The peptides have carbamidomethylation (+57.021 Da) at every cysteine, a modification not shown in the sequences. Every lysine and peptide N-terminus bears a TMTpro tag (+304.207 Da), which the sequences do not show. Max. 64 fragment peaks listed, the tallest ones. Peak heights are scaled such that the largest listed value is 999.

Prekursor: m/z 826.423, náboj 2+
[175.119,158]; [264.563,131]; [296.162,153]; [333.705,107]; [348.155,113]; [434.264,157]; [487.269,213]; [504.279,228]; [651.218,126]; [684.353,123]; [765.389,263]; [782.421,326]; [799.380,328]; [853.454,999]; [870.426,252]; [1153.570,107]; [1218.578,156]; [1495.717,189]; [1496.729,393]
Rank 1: ESYDAPPTPSGAR
Confidence in the match: 0.99
Modified residues: only the fixed ones | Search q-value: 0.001 | Protein: ATPase WRNIP1 (Wrnip1, Q91XU0) | Residues: 109-121 | Protein's organism: Mus musculus | Precursor neutral mass: 1650.831 Da | Order not fixed by the main ion series: S2-Y3, P6-T8, P9-A12
Identified fragments: y1 175.119, y5 487.269, y8 782.421, y9 853.454, y12 1218.578, b1 434.264, b3 684.353, b4 799.380, b5 870.426, y8-NH3 765.389, PPT internal 296.162

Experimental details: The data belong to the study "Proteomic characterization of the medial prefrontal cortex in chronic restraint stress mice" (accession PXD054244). The material is from Mus musculus. Sample details: material: medial prefrontal cortex. The proteins were cleaved with trypsin. The experiment used Orbitrap Fusion Lumos as its mass spectrometer.